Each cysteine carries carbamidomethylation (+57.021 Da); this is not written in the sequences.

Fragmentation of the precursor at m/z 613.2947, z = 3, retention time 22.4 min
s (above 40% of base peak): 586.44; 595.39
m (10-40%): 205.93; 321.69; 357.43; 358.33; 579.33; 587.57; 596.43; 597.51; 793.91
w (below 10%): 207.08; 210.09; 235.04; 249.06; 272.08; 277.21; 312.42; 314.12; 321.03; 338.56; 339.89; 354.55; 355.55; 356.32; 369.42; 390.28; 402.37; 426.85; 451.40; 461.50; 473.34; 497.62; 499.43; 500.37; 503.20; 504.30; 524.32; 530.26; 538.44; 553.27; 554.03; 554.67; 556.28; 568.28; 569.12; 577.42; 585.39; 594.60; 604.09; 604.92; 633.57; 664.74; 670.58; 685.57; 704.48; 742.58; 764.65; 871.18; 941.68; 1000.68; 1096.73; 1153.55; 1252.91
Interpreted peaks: y3 at 390.28 | y5 at 586.44 | y6 at 685.57 | y7 at 742.58 | b2 at 235.04 | b7 at 704.48 | b11 at 1096.73 | b12 at 1153.55 | b12²⁺ at 577.42 | y5 isotope at 587.57
Candidate peptides:
- AYPEDGAYAGTGVPVQSR 0.90
Modified residues: none
Precursor error: -1.1 ppm
Share of listed intensity explained: 27%
Bond coverage: 6 of 17
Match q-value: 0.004
Source protein: N-acetylmuramoyl-L-alanine amidase (SLIV_27125, A0ABM5R7J6)
Position in protein: 595-612
Organism: Streptomyces lividans
Order taken from the database: A1-Y2, P3-A7, Y8-T11, P14-V15, Q16-R18

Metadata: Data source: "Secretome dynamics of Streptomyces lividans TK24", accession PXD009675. Source organism: Streptomyces lividans TK24. Sample conditions: strain: TK24; material: culture supernatant (secretome); medium: minimal medium; time: late-log exponential phase; method: in-solution digestion. Proteins were subjected to digestion with trypsin. The fragmentation method was CID. Fragment m/z values are accurate only to about 0.5.